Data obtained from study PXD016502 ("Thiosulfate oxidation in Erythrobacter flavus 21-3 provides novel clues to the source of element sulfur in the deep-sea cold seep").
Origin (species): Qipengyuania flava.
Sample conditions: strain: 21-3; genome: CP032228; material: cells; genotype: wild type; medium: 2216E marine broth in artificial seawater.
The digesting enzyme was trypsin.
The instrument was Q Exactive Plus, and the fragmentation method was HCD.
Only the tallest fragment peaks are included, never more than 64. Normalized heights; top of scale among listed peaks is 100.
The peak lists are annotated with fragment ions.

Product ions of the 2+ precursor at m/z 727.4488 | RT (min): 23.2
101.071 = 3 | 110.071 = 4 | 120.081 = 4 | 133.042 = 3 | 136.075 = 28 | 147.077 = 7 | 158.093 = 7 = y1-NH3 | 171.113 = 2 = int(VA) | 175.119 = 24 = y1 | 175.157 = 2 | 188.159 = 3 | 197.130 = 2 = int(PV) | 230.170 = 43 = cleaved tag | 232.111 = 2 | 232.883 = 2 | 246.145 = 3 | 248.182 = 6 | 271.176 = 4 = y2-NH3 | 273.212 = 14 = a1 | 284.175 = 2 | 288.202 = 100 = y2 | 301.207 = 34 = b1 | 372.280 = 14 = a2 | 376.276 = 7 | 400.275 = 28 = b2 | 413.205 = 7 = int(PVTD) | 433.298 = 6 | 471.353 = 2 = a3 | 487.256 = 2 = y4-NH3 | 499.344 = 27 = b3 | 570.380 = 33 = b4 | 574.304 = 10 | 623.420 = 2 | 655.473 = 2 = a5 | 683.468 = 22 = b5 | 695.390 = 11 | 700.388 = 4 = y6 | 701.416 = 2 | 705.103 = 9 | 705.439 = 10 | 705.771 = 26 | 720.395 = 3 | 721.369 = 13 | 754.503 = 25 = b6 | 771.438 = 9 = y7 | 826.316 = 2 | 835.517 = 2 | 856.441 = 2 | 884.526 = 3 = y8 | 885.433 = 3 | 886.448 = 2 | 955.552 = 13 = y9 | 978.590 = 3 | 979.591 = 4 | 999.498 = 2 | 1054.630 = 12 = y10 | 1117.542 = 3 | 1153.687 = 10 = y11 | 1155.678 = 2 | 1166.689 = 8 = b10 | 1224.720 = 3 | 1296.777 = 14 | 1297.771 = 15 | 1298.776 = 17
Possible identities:
* (tmt)-AVVAIAPVTDLR	high, 99%
Formula: C63[13C]4H117N16[15N]O18
Calculated mass: 1452.8867 Da
Share of listed intensity explained: 65%
Bond coverage: 8 of 11
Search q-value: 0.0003
Observed mass: 1452.883 Da
Order not fixed by the main ion series: P7-D10